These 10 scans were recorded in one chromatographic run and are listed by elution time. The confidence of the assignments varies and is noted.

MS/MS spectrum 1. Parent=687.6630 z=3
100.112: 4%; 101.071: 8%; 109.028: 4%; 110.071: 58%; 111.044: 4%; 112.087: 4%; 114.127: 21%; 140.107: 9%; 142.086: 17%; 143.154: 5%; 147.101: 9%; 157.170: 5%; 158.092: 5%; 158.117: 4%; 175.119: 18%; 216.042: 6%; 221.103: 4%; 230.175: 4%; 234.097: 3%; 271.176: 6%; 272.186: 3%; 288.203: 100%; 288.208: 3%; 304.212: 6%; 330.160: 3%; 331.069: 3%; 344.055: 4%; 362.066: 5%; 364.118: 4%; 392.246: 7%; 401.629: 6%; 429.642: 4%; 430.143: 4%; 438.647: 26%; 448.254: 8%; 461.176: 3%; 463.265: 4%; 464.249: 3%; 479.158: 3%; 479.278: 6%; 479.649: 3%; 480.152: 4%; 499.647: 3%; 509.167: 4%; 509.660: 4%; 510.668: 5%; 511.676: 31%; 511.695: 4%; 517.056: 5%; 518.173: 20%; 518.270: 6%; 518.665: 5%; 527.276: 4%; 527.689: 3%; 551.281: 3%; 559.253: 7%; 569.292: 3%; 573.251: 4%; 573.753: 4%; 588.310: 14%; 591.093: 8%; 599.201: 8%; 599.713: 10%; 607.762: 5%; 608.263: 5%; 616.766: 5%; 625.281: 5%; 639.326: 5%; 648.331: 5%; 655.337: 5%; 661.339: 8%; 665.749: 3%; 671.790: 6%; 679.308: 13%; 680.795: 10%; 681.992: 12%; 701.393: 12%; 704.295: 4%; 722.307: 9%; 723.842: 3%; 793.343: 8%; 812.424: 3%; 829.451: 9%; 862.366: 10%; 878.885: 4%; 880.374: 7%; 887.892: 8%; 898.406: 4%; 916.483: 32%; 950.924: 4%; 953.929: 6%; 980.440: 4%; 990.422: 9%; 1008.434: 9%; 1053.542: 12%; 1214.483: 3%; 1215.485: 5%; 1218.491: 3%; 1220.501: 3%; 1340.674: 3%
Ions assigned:
imm(Q) 101.071
imm(H) 110.071
imm(R-NH3) 112.087
y1-NH3 158.092
y1 175.119
imm(Y(ph)) 216.042
y2-NH3 271.176
y2 288.203
SY[+79.9663] internal 331.069
b1 392.246
b2 479.278
y9-H2O++ 518.270
y9++ 527.276
b7++ 573.251
b7++ isotope 573.753
y5 588.310
b8-H2O++ 607.762
b8-H2O++ isotope 608.263
b8++ 616.766
y12-H2O++ 661.339
b9-H2O++ 671.790
b9++ 680.795
prec-NH3+++ 681.992
y6 701.393
b3-H2O 704.295
b3 722.307
b4 793.343
y7-NH3 812.424
y7 829.451
b5-H2O 862.366
b13-NH3++ 878.885
b5 880.374
y8 916.483
a6 980.440
b6-H2O 990.422
b6 1008.434
y9 1053.542
Candidate: [+304.2071]-SSY[+79.9663]ASQHSQLGQDLR
Confidence in the match: very strong

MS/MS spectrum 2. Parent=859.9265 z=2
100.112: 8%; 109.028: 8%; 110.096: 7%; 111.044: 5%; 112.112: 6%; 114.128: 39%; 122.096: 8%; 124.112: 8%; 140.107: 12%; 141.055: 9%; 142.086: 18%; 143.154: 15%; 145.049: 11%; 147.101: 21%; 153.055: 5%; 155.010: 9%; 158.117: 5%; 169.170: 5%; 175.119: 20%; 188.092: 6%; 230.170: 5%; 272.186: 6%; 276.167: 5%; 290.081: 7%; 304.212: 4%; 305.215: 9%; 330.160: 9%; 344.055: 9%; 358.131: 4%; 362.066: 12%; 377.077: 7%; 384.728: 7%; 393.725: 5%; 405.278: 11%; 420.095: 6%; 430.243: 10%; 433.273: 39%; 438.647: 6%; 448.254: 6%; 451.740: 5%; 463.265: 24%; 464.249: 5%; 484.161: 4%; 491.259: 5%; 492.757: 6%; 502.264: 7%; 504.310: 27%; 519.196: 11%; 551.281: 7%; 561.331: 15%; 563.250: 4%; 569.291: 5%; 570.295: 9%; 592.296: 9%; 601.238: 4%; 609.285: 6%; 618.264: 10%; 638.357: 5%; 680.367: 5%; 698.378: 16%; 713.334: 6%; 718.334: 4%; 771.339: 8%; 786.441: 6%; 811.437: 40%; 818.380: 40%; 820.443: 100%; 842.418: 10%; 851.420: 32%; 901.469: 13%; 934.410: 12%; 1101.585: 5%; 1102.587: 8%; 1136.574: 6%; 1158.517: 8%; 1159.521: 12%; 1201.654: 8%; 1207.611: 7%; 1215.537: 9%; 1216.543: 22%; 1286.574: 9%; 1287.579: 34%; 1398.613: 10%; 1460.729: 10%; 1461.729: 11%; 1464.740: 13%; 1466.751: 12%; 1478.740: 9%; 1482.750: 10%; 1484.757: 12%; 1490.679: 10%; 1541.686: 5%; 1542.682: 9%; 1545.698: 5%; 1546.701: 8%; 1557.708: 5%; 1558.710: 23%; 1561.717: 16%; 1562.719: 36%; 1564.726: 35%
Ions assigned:
y1 175.119
y2 276.167
tag ion 305.215
a1 405.278
b1 433.273
b2 504.310
y3 519.196
b3 561.331
y4-NH3 601.238
y4 618.264
b5 786.441
y6 818.380
b6 901.469
b8 1101.585
y9 1158.517
y10 1215.537
y11 1286.574
Candidate: [+304.2071]-QAGPQDTVVY[+79.9663]TR
Confidence in the match: very strong

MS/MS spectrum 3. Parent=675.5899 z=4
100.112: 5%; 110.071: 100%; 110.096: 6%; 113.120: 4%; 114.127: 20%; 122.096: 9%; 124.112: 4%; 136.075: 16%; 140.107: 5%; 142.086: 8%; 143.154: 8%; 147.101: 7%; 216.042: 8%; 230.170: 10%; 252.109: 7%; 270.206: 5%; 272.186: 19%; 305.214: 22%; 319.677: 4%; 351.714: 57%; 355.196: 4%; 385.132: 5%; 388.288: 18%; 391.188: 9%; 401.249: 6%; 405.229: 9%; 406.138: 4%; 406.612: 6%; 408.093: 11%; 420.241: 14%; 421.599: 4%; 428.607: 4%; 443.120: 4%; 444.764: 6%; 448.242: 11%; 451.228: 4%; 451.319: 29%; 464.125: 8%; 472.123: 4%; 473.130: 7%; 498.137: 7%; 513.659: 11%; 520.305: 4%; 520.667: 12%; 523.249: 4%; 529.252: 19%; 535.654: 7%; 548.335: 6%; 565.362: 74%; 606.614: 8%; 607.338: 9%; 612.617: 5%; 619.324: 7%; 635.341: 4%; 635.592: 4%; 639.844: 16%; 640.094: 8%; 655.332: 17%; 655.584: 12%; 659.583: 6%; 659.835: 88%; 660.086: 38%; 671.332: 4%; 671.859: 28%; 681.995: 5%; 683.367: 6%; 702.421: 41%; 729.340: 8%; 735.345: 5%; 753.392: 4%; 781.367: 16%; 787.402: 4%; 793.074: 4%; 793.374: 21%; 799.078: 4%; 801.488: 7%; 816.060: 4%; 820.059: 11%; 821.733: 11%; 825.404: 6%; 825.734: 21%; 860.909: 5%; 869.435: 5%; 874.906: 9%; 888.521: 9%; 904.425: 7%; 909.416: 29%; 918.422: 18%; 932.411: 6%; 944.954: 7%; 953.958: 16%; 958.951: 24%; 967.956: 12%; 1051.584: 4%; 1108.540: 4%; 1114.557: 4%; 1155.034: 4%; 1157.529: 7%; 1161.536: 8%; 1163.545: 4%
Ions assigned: no assignments
Candidate: unassigned

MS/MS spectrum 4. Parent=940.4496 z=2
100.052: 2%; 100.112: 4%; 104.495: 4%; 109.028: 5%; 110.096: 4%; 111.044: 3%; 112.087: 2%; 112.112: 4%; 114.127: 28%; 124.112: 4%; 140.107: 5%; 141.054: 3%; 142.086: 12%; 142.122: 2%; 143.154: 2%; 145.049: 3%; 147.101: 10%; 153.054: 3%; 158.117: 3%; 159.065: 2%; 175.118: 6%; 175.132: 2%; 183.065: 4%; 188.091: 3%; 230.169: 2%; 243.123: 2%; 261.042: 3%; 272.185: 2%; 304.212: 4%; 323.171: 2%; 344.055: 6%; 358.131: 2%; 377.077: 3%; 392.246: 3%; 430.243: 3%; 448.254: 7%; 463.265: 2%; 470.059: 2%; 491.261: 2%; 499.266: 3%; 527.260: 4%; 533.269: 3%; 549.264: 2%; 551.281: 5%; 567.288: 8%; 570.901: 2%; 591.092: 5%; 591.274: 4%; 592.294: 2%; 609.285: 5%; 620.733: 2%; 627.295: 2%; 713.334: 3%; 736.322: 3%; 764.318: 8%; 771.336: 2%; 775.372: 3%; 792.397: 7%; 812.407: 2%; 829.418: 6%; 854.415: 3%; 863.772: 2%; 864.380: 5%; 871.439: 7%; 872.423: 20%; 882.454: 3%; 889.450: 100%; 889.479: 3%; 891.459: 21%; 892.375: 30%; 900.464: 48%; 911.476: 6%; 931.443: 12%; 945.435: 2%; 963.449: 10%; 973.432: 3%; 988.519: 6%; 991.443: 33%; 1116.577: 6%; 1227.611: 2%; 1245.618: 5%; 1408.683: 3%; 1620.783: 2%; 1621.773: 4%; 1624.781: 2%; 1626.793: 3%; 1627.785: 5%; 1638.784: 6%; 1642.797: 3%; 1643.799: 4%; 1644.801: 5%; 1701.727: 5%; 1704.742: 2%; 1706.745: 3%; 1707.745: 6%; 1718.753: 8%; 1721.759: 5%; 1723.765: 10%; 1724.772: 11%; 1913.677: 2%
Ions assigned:
imm(R-NH3) 112.087
y1 175.118
PPQ internal 323.171
b1 392.246
PPQGF internal 527.260
y5 567.288
a3 736.322
b3 764.318
y7-NH3 775.372
y7 792.397
a4 864.380
y8-H2O 871.439
y8-NH3 872.423
y8 889.450
prec-H3PO4++ 891.459
b4 892.375
prec-H2O++ 931.443
a5 963.449
b5-H2O 973.432
y9 988.519
b5 991.443
y10 1116.577
y11-H2O 1227.611
y11 1245.618
Candidate: [+304.2071]-SY[+79.9663]EQVPPQGFTSR
Confidence in the match: very strong

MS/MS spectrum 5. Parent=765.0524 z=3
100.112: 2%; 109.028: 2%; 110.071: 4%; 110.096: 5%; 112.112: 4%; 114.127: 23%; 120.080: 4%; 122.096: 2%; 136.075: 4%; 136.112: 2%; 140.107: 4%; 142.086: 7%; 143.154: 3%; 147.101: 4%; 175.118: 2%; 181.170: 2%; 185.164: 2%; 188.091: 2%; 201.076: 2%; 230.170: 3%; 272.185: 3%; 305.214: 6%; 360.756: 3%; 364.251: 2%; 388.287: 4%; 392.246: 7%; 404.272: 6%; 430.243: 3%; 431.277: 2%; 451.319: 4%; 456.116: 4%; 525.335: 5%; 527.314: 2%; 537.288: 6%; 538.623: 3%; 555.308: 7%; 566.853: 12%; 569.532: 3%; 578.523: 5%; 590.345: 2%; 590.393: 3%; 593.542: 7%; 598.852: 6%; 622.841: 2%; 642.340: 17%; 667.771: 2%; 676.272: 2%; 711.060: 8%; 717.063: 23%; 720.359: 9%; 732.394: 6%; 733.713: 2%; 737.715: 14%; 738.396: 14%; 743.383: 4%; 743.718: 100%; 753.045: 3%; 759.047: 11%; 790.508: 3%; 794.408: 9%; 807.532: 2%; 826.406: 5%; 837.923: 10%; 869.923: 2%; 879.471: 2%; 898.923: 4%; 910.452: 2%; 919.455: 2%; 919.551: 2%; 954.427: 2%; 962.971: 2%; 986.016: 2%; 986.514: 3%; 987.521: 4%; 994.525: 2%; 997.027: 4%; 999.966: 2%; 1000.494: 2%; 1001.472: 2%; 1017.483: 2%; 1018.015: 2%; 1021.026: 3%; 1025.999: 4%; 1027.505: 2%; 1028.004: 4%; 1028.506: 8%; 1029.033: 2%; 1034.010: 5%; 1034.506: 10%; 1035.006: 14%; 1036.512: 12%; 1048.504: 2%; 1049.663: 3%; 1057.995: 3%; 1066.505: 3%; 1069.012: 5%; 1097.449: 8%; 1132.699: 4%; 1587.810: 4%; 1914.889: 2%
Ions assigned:
imm(Y) 136.075
tag ion 305.214
y3++ 360.756
a1 364.251
b1 392.246
y4++ 404.272
y1 451.319
y6++ 525.335
a2 527.314
b2 555.308
y7-CH4SO++ 566.853
y2-NH3 590.393
y7++ 598.852
b3 642.340
prec-H3PO4+++ 732.394
prec-CH4SO+++ 743.718
prec-H2O+++ 759.047
y4-NH3 790.508
y10-CH4SO++ 794.408
y4 807.532
y10++ 826.406
y11-CH4SO++ 837.923
y11++ 869.923
y5-NH3 919.551
y6 1049.663
b6 1097.449
y7-CH4SO 1132.699
y10-CH4SO 1587.810
Candidate: [+304.2071]-SYSPY[+79.9663]DM[+15.9949]LESIRK[+304.2071]
Confidence in the match: very strong

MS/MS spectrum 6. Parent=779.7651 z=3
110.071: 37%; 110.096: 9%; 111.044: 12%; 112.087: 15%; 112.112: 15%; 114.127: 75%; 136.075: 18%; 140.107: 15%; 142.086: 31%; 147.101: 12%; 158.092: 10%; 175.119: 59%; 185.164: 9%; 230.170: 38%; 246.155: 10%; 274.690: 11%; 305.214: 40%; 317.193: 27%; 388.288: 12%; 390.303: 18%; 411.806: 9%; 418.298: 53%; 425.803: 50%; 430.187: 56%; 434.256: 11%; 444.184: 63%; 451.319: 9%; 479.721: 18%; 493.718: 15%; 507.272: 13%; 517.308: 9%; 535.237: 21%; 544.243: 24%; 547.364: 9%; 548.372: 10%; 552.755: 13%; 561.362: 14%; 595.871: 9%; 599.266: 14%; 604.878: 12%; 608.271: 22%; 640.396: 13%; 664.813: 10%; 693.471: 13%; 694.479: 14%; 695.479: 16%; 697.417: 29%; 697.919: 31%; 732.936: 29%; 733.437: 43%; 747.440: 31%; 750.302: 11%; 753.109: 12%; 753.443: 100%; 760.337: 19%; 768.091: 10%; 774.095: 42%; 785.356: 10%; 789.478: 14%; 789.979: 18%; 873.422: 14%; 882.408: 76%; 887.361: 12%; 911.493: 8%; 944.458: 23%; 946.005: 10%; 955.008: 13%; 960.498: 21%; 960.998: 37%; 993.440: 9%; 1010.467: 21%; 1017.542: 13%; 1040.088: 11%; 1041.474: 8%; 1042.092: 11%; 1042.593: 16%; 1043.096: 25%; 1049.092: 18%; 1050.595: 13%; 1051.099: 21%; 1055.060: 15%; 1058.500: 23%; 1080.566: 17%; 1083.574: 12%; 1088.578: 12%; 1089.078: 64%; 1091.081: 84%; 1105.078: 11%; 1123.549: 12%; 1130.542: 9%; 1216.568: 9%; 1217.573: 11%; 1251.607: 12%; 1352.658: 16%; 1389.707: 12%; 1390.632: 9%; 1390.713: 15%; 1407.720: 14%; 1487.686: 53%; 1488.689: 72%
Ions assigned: no assignments
Candidate: unknown

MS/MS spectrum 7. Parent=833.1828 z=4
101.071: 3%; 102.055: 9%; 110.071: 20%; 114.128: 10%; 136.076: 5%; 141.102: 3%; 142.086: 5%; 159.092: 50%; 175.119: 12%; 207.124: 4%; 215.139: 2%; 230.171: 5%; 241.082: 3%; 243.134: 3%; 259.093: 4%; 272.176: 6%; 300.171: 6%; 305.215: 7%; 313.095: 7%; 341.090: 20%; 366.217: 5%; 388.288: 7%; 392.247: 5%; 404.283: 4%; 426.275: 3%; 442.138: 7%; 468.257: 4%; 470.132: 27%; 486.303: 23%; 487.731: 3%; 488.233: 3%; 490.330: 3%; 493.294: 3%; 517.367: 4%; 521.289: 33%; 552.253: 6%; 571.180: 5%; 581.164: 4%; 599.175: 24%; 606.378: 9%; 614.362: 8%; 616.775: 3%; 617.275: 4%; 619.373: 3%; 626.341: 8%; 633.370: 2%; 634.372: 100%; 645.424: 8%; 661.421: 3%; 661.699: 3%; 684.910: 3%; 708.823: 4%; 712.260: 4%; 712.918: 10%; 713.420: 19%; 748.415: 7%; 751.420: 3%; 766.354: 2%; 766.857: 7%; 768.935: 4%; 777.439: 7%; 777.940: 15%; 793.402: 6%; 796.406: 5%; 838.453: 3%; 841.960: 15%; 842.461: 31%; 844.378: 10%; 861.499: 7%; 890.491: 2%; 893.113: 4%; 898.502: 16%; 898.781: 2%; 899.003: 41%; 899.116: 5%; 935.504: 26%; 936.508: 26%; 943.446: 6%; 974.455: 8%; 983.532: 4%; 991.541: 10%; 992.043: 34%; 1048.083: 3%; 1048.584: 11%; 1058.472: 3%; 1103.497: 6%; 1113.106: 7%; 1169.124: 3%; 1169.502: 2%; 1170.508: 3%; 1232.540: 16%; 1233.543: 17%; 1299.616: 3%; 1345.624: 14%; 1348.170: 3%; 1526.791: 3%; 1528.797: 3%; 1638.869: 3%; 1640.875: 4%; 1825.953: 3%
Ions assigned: no assignments
Candidate: no peptide assigned

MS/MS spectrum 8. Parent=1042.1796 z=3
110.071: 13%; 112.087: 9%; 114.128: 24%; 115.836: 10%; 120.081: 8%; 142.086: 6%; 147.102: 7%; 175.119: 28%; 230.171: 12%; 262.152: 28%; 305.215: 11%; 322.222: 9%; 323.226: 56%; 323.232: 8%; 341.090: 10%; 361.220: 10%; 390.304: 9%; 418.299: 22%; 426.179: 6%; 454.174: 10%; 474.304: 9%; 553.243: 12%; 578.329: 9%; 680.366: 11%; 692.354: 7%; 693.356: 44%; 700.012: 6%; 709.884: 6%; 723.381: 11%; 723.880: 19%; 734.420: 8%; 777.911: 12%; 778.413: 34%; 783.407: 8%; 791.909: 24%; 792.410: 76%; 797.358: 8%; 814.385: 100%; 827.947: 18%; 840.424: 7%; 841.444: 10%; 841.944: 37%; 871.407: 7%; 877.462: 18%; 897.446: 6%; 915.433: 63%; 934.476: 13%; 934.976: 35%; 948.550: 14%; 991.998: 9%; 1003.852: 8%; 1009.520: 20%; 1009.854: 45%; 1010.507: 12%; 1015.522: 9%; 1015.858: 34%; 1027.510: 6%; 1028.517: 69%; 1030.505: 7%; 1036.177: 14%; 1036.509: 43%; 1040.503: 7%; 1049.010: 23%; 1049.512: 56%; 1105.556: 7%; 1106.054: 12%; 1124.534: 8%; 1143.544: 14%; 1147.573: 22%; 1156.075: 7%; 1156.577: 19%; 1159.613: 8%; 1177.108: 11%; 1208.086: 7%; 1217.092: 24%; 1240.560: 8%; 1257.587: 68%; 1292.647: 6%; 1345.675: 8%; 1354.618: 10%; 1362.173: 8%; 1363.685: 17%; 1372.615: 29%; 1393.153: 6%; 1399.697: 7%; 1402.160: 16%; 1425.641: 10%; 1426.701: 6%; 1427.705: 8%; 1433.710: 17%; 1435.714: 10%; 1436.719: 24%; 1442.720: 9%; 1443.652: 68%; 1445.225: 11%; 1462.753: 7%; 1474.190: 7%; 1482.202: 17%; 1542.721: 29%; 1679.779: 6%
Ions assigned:
imm(R-NH3) 112.087
imm(F) 120.081
y1 175.119
tag ion 305.215
y6 840.424
b10++ 934.476
b11++ 991.998
prec-H3PO4+++ 1009.520
prec-H3PO4+++ isotope 1009.854
prec-H2O+++ 1036.177
prec-NH3+++ 1036.509
y9-H2O 1124.534
y10-NH3 1240.560
y10 1257.587
y11-H2O 1354.618
y11 1372.615
b18-H2O++ 1402.160
Candidate: [+304.2071]-DFSPK[+304.2071]NVIY[+79.9663]DDSSQYLIM[+15.9949]ER
Confidence in the match: moderate
Could also be: [+304.2071]-DFS[+79.9663]PK[+304.2071]NVIYDDSSQYLIM[+15.9949]ER [very weak]
The site of the modification is ambiguous.

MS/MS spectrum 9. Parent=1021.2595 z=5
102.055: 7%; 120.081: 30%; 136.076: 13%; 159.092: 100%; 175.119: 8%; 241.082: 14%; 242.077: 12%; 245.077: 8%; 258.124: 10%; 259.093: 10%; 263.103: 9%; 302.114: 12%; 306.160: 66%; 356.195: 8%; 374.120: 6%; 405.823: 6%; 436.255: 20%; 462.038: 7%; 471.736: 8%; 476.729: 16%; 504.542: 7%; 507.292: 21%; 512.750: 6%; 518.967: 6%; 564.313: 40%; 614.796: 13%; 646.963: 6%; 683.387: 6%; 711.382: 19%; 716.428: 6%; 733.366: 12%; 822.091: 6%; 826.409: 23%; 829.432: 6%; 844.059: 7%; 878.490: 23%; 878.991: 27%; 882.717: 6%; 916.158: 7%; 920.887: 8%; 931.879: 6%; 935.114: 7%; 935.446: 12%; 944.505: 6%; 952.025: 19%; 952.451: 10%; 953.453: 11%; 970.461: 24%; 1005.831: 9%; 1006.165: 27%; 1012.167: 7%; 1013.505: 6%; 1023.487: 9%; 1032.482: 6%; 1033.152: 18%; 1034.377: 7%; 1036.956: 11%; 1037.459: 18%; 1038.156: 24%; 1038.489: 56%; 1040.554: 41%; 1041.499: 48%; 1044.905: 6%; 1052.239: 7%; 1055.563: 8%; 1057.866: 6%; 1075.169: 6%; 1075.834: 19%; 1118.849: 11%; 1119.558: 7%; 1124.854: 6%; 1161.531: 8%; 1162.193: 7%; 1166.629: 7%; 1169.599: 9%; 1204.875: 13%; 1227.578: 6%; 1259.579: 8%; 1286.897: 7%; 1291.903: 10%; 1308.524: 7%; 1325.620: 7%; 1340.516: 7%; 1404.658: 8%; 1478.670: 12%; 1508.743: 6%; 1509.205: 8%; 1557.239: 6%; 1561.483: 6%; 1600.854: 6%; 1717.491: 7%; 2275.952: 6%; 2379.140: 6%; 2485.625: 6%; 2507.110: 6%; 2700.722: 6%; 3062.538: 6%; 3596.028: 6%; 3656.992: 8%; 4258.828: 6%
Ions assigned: no assignments
Candidate: no peptide assigned

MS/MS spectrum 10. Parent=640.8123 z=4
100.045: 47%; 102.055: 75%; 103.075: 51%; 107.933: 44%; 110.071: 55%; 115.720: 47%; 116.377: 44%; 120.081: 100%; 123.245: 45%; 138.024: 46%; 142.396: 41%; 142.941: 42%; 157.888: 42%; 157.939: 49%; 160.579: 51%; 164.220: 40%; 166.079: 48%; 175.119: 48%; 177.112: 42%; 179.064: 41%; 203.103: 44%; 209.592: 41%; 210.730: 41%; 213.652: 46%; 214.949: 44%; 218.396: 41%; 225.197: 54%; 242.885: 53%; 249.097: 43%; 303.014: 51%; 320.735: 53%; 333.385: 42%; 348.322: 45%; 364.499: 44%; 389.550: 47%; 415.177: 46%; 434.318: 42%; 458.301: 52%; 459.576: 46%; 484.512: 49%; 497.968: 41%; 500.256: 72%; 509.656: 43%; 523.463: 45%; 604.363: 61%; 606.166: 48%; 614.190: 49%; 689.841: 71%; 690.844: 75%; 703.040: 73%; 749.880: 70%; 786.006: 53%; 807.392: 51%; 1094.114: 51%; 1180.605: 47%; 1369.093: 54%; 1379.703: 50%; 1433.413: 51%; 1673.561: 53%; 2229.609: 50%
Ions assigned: no assignments
Candidate: not identified

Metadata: The origin of the sample is Homo sapiens. Recorded for this sample: strain: Panc 04.03; material: pancreatic cancer cells. Protein digestion was performed with trypsin. Instrument = Orbitrap Exploris 480; fragmentation = HCD.